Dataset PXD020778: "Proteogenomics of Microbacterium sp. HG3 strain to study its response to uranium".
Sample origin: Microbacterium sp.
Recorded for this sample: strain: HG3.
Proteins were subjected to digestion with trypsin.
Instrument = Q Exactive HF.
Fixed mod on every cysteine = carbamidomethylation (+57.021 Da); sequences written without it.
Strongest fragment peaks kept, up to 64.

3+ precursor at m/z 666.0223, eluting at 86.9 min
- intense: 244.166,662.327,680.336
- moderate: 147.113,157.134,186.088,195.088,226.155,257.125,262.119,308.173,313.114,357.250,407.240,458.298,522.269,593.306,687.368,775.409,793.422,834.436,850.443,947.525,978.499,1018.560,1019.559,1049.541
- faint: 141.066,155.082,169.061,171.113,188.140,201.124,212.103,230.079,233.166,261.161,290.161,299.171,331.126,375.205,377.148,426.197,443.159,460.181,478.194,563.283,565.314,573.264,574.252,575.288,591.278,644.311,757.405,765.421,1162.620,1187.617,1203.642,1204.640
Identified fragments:
* 147.11 = y1 +K
* 244.17 = y2 +P
* 357.25 = y3 +L
* 458.30 = y4 +T
* 687.37 = y6 +ND
* 834.44 = y7 +F
* 947.53 = y8 +I
* 1018.56 = y9 +A
* 1203.64 = y11 +GQ
* 195.09 = b2 +HG
* 308.17 = b3 +L
* 407.24 = b4 +V
* 522.27 = b5 +D
* 593.31 = b6 +A
* 680.34 = b7 +S
* 793.42 = b8 +L
* 850.44 = b9 +G
* 978.50 = b10 +Q
* 1049.54 = b11 +A
* 1162.62 = b12 +I
* 226.16 = y2-H2O
* 290.16 = b3-H2O
* 575.29 = b6-H2O
* 662.33 = b7-H2O
* 775.41 = b8-H2O
* 565.31 = a6
* 765.42 = a8
* 171.11 = int. GL
* 186.09 = int. GQ
* 201.12 = int. SL
* 230.08 = int. ND
* 233.17 = int. IF-CO
* 257.13 = int. GQA
* 261.16 = int. IF
* 262.12 = int. FN
* 299.17 = int. LGQ
* 313.11 = int. NDT-H2O
* 331.13 = int. NDT
* 375.21 = int. IFN
* 377.15 = int. FND
* 478.19 = int. FNDT
* 1019.56 = y9 iso1
* 1204.64 = y11 iso1
Likeliest peptide: HGLVDASLGQAIFNDTLPK
Estimated confidence: confident, 99%
Other contenders: nothing close
Molecular formula: C89H142N24O28
Mass error: +1.3 ppm
Share of listed intensity explained: 90%
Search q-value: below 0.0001